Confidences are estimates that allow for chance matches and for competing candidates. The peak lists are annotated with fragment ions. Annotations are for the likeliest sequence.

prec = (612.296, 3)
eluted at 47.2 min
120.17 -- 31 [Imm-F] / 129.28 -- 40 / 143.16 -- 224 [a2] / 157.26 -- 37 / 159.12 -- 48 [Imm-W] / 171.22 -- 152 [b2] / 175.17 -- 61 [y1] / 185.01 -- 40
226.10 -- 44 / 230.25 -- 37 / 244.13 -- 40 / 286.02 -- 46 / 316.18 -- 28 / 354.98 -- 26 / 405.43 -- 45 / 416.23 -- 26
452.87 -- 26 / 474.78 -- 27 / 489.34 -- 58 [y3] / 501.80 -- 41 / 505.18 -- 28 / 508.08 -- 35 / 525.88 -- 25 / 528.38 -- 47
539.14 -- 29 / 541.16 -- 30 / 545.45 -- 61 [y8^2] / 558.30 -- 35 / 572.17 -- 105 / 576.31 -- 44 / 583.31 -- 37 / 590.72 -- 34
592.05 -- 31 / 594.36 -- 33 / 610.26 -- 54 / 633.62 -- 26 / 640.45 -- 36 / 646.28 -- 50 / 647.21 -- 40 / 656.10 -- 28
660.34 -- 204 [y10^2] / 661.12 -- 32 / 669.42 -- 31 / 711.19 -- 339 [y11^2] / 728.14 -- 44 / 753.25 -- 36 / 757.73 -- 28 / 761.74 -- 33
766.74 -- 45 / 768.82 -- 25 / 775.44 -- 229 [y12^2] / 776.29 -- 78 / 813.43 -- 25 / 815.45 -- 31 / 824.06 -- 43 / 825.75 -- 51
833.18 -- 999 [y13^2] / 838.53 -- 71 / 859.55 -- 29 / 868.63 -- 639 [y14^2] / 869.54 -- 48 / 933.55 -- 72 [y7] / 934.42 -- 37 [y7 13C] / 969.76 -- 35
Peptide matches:
- VADETTERPFAEWQR, 99%
PTMs: none
Calculated mass: 1833.8646 Da
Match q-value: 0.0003
From protein: Lytic murein transglycosylase (KEC54_16970, A0AAX3WBG3)
Observed mass: 1833.866 Da

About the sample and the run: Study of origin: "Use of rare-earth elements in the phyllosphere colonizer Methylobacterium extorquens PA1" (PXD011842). This sample is of Methylorubrum extorquens PA1 origin. Sample conditions: strain: PA1; material: bacterial cells. The peptides come from proteins digested with trypsin. The instrument was Orbitrap Fusion, and the fragmentation method was HCD. MS2 resolution: low (0.5 m/z tolerance).